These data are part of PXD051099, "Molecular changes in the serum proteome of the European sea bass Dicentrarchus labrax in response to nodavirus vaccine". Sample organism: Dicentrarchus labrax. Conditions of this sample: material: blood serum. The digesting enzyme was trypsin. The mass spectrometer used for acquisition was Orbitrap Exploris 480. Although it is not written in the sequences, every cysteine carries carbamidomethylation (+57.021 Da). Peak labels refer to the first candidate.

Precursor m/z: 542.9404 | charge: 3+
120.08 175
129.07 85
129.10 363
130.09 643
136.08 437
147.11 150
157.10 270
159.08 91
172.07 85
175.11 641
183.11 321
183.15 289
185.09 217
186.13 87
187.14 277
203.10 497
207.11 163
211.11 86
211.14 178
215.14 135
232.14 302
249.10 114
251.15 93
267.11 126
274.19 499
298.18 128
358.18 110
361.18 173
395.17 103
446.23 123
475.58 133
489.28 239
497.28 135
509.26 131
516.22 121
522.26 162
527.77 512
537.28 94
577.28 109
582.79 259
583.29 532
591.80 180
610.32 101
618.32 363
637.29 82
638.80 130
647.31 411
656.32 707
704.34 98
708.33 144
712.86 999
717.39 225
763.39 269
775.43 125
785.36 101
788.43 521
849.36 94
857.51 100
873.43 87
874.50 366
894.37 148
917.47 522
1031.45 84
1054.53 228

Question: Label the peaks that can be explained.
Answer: {"y2 +GR": 232.14, "y3 +E": 361.18, "y4 +K": 489.28, "y5 +E": 618.32, "y6 +V": 717.39, "y7 +A": 788.43, "y8 +E": 917.47, "y9 +H": 1054.53, "y9^2+": 527.77, "y10^2+ +Q": 591.80, "y11^2+ +E": 656.32, "y12^2+ +I": 712.86, "y12^3+": 475.58, "y13^2+ +T": 763.39, "y13^3+": 509.26, "b2 +TT": 203.10, "y10-H2O^2+": 582.79, "y10-NH3^2+": 583.29, "y11-H2O^2+": 647.31, "y12-NH3^2+": 704.34, "b2-H2O": 185.09, "b3-H2O": 298.18, "a2": 175.11, "TI-CO internal": 187.14, "TI internal": 215.14, "HE-H2O internal": 249.10, "HE internal": 267.11, "EQH internal": 395.17}

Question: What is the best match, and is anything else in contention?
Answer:
1. TTIEQHEAVEKEGR - 0.99